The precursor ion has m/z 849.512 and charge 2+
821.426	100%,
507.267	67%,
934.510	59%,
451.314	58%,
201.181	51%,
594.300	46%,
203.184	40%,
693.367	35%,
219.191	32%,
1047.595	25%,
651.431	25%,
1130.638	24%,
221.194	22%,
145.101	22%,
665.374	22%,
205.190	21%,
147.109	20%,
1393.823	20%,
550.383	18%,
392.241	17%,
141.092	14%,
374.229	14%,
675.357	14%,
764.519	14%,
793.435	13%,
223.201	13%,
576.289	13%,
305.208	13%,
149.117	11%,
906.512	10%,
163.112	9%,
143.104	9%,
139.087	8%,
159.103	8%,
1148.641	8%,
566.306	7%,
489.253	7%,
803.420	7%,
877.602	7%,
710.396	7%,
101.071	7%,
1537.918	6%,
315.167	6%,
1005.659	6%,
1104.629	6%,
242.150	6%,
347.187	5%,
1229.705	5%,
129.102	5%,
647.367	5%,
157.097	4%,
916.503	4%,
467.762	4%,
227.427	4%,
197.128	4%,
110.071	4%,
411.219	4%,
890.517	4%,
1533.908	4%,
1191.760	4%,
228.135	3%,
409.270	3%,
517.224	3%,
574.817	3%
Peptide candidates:
#1 (+304.21)-SDSVQLLTVK(+304.21) (prob. 0.99)
Modifications: an iTRAQ 8-plex tag on the N-terminus and an iTRAQ 8-plex tag on K10
Molecular formula: C61[13C]14H132N18[15N]2O23
Monoisotopic mass: 1697.0185 Da
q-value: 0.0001
Measured neutral mass: 1697.009 Da
Order not shown by the fragments: none
Assigned peaks:
821.426	100% b5+,
507.267	67% b2+,
934.510	59% b6+,
451.314	58% y1+,
201.181	51% ?,
594.300	46% b3+,
203.184	40% ?,
693.367	35% b4+,
219.191	32% ?,
1047.595	25% b7+,
651.431	25% y3+,
1130.638	24% b8-H2O+,
221.194	22% ?,
145.101	22% ?,
665.374	22% a4+,
205.190	21% ?,
147.109	20% ?,
1393.823	20% ?,
550.383	18% y2+,
392.241	17% b1+,
141.092	14% ?,
374.229	14% ?,
675.357	14% b4-H2O+,
764.519	14% y4+,
793.435	13% a5+,
223.201	13% ?,
576.289	13% b3-H2O+,
305.208	13% ?,
149.117	11% ?,
906.512	10% a6+,
163.112	9% ?,
143.104	9% ?,
139.087	8% ?,
159.103	8% ?,
1148.641	8% b8+,
566.306	7% a3+,
489.253	7% b2-H2O+,
803.420	7% b5-H2O+,
877.602	7% y5+,
710.396	7% ?,
101.071	7% imm(Q),
1537.918	6% ?,
315.167	6% internal-SVQ,
1005.659	6% y6+,
1104.629	6% ?,
242.150	6% internal-QL,
347.187	5% ?,
1229.705	5% b9-H2O+,
129.102	5% ?,
647.367	5% ?,
157.097	4% ?,
916.503	4% b6-H2O+,
467.762	4% ?,
227.427	4% ?,
197.128	4% ?,
110.071	4% ?,
411.219	4% ?,
890.517	4% ?,
1533.908	4% ?,
1191.760	4% y8+,
228.135	3% internal-VQ,
409.270	3% ?,
517.224	3% ?,
574.817	3% ?

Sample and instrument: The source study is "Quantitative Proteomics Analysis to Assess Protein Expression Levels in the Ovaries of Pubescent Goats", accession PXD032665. The sample was taken from Capra hircus. The proteins had been digested by trypsin. MS/MS acquired on Q Exactive HF.